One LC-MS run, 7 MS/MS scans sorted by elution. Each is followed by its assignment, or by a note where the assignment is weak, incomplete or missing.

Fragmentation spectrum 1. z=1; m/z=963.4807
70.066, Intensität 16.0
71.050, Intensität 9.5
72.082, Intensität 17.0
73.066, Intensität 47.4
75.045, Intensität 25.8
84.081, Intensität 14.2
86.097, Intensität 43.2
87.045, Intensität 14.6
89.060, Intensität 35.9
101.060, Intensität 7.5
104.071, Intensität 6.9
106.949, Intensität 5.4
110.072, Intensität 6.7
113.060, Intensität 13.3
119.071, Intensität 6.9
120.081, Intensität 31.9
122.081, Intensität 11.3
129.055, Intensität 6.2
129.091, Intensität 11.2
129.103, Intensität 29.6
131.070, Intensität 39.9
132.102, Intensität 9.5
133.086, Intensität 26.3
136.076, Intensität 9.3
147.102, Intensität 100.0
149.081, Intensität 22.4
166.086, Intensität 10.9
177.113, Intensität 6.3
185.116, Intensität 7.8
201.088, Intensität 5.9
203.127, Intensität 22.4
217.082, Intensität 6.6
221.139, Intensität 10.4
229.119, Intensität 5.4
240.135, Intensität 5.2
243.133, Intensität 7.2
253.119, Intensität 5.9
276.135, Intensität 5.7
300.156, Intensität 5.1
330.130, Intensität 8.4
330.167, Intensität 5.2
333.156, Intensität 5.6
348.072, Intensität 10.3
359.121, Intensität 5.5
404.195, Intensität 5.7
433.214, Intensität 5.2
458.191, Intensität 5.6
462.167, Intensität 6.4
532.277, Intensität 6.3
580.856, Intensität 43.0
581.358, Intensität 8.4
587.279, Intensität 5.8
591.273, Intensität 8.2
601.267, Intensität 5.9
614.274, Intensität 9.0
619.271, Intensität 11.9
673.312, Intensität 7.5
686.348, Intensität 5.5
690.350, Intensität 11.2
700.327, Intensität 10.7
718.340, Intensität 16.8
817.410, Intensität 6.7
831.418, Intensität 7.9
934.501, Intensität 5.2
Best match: AEEVNAFAL (80%) / other (20%)
Precursor neutral mass: 962.473 Da
Peak annotations:
70.066, Intensität 16.0 [none]
71.050, Intensität 9.5 [none]
72.082, Intensität 17.0 [V immonium]
73.066, Intensität 47.4 [none]
75.045, Intensität 25.8 [none]
84.081, Intensität 14.2 [none]
86.097, Intensität 43.2 [L/I immonium]
87.045, Intensität 14.6 [none]
89.060, Intensität 35.9 [none]
101.060, Intensität 7.5 [none]
104.071, Intensität 6.9 [none]
106.949, Intensität 5.4 [none]
110.072, Intensität 6.7 [none]
113.060, Intensität 13.3 [none]
119.071, Intensität 6.9 [none]
120.081, Intensität 31.9 [F immonium]
122.081, Intensität 11.3 [none]
129.055, Intensität 6.2 [none]
129.091, Intensität 11.2 [none]
129.103, Intensität 29.6 [none]
131.070, Intensität 39.9 [none]
132.102, Intensität 9.5 [y1+]
133.086, Intensität 26.3 [none]
136.076, Intensität 9.3 [none]
147.102, Intensität 100.0 [none]
149.081, Intensität 22.4 [none]
166.086, Intensität 10.9 [none]
177.113, Intensität 6.3 [none]
185.116, Intensität 7.8 [none]
201.088, Intensität 5.9 [b2+]
203.127, Intensität 22.4 [none]
217.082, Intensität 6.6 [none]
221.139, Intensität 10.4 [none]
229.119, Intensität 5.4 [none]
240.135, Intensität 5.2 [none]
243.133, Intensität 7.2 [none]
253.119, Intensität 5.9 [none]
276.135, Intensität 5.7 [none]
300.156, Intensität 5.1 [none]
330.130, Intensität 8.4 [b3+]
330.167, Intensität 5.2 [none]
333.156, Intensität 5.6 [none]
348.072, Intensität 10.3 [none]
359.121, Intensität 5.5 [none]
404.195, Intensität 5.7 [none]
433.214, Intensität 5.2 [none]
458.191, Intensität 5.6 [none]
462.167, Intensität 6.4 [none]
532.277, Intensität 6.3 [none]
580.856, Intensität 43.0 [none]
581.358, Intensität 8.4 [none]
587.279, Intensität 5.8 [none]
591.273, Intensität 8.2 [none]
601.267, Intensität 5.9 [none]
614.274, Intensität 9.0 [b6+]
619.271, Intensität 11.9 [none]
673.312, Intensität 7.5 [none]
686.348, Intensität 5.5 [none]
690.350, Intensität 11.2 [none]
700.327, Intensität 10.7 [none]
718.340, Intensität 16.8 [none]
817.410, Intensität 6.7 [none]
831.418, Intensität 7.9 [none]
934.501, Intensität 5.2 [none]

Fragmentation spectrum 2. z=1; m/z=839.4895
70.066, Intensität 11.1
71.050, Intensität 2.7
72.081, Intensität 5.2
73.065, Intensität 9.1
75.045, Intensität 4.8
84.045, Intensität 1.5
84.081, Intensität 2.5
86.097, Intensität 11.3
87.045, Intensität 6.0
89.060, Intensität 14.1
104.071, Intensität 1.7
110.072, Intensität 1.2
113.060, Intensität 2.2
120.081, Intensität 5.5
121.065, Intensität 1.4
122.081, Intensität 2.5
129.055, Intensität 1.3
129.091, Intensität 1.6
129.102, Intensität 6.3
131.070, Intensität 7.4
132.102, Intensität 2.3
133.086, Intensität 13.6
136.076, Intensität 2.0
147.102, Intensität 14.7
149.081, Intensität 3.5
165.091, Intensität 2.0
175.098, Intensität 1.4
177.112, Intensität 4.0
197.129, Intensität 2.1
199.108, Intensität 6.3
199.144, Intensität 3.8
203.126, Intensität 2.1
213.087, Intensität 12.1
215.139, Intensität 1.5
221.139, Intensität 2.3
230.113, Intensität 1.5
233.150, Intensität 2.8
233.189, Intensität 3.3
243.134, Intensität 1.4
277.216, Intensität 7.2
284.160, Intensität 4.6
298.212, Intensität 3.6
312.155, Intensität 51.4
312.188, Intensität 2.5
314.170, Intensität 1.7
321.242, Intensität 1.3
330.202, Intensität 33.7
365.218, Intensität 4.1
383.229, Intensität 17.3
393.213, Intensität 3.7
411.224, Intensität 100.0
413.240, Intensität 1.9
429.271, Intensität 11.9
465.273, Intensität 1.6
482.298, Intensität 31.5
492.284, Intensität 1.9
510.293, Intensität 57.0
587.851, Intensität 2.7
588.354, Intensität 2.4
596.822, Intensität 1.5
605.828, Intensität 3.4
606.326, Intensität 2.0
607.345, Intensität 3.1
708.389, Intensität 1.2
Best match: PDVVVPTL (95%)
Monoisotopic mass: 838.4800 Da
Backbone bonds with an ion: 6 of 7
Protein: Cytoplasmic dynein 1 heavy chain 1 (DYNC1H1, Q14204)
Precursor neutral mass: 838.482 Da
Peak annotations:
70.066, Intensität 11.1 [P immonium]
71.050, Intensität 2.7 [none]
72.081, Intensität 5.2 [V immonium]
73.065, Intensität 9.1 [none]
75.045, Intensität 4.8 [none]
84.045, Intensität 1.5 [none]
84.081, Intensität 2.5 [none]
86.097, Intensität 11.3 [L/I immonium]
87.045, Intensität 6.0 [none]
89.060, Intensität 14.1 [none]
104.071, Intensität 1.7 [none]
110.072, Intensität 1.2 [none]
113.060, Intensität 2.2 [none]
120.081, Intensität 5.5 [none]
121.065, Intensität 1.4 [none]
122.081, Intensität 2.5 [none]
129.055, Intensität 1.3 [none]
129.091, Intensität 1.6 [none]
129.102, Intensität 6.3 [none]
131.070, Intensität 7.4 [none]
132.102, Intensität 2.3 [y1+]
133.086, Intensität 13.6 [none]
136.076, Intensität 2.0 [none]
147.102, Intensität 14.7 [none]
149.081, Intensität 3.5 [none]
165.091, Intensität 2.0 [none]
175.098, Intensität 1.4 [none]
177.112, Intensität 4.0 [none]
197.129, Intensität 2.1 [VP internal]
199.108, Intensität 6.3 [PT internal]
199.144, Intensität 3.8 [VV internal]
203.126, Intensität 2.1 [none]
213.087, Intensität 12.1 [b2+]
215.139, Intensität 1.5 [y2-H2O+]
221.139, Intensität 2.3 [none]
230.113, Intensität 1.5 [none]
233.150, Intensität 2.8 [y2+]
233.189, Intensität 3.3 [none]
243.134, Intensität 1.4 [none]
277.216, Intensität 7.2 [none]
284.160, Intensität 4.6 [a3+]
298.212, Intensität 3.6 [VVV internal]
312.155, Intensität 51.4 [b3+]
312.188, Intensität 2.5 [none]
314.170, Intensität 1.7 [DVV internal]
321.242, Intensität 1.3 [none]
330.202, Intensität 33.7 [y3+]
365.218, Intensität 4.1 [none]
383.229, Intensität 17.3 [a4+]
393.213, Intensität 3.7 [b4-H2O+]
411.224, Intensität 100.0 [b4+]
413.240, Intensität 1.9 [DVVV internal]
429.271, Intensität 11.9 [y4+]
465.273, Intensität 1.6 [none]
482.298, Intensität 31.5 [a5+]
492.284, Intensität 1.9 [b5-H2O+]
510.293, Intensität 57.0 [b5+]
587.851, Intensität 2.7 [none]
588.354, Intensität 2.4 [none]
596.822, Intensität 1.5 [none]
605.828, Intensität 3.4 [none]
606.326, Intensität 2.0 [none]
607.345, Intensität 3.1 [b6+]
708.389, Intensität 1.2 [b7+]

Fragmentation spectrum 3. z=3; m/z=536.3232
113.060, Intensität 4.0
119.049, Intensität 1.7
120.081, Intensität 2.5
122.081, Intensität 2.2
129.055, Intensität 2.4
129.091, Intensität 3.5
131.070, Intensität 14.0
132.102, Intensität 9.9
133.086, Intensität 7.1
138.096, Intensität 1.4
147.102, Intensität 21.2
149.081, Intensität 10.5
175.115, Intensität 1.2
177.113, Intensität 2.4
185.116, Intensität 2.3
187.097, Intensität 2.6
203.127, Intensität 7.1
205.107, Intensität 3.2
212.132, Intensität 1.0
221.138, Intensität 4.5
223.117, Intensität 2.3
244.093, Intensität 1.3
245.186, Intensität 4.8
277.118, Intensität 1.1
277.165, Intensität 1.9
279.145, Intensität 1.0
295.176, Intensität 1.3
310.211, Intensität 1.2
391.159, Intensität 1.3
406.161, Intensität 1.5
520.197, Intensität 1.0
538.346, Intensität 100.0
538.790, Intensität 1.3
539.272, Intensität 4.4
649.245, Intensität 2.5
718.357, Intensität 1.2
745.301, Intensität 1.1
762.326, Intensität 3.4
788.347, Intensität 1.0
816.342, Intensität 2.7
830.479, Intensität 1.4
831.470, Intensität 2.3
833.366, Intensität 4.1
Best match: unassigned
Precursor neutral mass: 1605.948 Da

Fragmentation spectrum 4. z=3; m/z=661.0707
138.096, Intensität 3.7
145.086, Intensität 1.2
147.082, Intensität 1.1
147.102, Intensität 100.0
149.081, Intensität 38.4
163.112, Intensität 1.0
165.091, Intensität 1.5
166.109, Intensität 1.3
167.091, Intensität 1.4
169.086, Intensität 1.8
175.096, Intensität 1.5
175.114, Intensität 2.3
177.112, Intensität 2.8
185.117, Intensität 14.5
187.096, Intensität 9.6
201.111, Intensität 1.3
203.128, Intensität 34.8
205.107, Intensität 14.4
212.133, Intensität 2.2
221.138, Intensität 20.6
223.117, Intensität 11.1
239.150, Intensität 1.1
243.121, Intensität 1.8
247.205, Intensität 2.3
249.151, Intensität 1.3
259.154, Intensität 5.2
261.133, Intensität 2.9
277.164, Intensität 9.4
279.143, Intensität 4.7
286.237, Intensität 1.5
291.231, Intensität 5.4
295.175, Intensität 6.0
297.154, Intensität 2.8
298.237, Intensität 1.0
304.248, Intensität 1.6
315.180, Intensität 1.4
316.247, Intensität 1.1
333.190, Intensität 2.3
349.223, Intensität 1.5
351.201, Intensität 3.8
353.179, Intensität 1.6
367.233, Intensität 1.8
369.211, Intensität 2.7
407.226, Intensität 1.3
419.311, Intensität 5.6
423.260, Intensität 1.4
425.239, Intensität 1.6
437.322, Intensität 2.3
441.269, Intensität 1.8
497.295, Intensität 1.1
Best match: no reliable match
Precursor neutral mass: 1980.190 Da

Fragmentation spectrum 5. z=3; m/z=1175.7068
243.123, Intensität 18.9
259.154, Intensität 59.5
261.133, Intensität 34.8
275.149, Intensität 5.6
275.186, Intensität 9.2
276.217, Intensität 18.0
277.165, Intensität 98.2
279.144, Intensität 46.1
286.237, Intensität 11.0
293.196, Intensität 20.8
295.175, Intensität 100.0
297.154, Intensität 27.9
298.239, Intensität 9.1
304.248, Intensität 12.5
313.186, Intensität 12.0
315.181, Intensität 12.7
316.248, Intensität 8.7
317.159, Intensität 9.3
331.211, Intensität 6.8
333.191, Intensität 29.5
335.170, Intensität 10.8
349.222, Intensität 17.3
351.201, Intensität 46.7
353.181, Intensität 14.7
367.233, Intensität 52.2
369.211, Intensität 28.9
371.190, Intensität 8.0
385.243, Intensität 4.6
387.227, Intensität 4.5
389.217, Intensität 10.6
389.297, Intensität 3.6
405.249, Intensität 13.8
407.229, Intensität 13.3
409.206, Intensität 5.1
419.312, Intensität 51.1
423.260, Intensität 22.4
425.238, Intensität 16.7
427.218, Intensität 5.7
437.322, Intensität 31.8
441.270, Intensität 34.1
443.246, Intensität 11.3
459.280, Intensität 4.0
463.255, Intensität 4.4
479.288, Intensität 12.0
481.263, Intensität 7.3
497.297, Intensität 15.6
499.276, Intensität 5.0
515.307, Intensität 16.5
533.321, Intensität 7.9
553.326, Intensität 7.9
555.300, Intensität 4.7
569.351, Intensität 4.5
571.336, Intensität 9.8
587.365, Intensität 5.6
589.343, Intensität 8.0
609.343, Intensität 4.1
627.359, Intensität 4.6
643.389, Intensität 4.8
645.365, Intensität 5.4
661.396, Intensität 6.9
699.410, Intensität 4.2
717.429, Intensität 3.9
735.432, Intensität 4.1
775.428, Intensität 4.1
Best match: not identified
Precursor neutral mass: 3524.099 Da

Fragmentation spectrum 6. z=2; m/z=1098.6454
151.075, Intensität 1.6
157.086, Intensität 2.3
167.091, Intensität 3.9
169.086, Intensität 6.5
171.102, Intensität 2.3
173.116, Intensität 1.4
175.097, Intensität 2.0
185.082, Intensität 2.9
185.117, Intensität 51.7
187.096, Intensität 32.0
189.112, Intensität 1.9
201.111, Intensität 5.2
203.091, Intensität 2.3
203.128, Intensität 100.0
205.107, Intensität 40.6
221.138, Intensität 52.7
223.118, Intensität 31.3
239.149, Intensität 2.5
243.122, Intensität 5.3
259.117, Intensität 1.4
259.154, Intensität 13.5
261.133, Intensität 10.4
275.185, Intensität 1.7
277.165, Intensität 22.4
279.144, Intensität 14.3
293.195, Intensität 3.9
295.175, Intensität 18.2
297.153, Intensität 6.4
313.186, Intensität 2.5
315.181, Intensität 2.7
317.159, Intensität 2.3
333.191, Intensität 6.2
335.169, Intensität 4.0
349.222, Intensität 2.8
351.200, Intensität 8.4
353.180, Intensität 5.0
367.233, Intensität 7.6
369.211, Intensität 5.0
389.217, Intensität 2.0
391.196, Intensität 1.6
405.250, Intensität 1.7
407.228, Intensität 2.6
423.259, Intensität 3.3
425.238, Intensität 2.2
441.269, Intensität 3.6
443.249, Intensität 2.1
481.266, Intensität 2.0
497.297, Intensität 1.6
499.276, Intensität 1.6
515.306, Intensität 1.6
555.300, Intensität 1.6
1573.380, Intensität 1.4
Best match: unknown
Precursor neutral mass: 2195.276 Da

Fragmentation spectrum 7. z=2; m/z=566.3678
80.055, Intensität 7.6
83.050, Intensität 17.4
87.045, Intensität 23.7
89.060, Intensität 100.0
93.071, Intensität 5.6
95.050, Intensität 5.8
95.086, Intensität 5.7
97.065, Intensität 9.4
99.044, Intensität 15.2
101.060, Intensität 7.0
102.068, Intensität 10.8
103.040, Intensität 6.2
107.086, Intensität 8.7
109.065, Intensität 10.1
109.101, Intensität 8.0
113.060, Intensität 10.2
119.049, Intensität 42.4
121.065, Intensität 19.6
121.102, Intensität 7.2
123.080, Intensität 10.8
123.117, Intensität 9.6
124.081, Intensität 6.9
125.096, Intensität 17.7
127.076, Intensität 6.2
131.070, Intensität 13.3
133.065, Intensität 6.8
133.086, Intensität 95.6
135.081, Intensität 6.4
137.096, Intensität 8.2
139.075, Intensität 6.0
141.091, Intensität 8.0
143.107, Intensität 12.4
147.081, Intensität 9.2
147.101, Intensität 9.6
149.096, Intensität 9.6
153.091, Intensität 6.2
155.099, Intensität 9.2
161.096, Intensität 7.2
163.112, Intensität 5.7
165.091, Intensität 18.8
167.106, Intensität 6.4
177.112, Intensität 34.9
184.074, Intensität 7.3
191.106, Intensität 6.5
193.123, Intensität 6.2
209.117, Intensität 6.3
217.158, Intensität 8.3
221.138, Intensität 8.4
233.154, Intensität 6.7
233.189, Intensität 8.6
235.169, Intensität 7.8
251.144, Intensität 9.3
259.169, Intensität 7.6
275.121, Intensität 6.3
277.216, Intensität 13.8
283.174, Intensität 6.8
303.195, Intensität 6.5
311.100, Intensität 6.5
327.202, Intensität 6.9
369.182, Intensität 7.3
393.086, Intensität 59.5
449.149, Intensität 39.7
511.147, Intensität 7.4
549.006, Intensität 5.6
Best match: none found
Precursor neutral mass: 1130.721 Da

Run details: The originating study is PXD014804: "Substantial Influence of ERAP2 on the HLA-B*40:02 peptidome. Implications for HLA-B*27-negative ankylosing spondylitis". Biological source: Homo sapiens. Conditions of this sample: strain: HMy2.C1R transfected with HLA-B*40:02; material: B lymphoblastoid cells; extract: HLA class I-bound peptides (W6/32 immunoaffinity, acid elution). Proteolytic digestion was not part of the sample preparation. The spectra come from Q Exactive, and fragmentation was by HCD.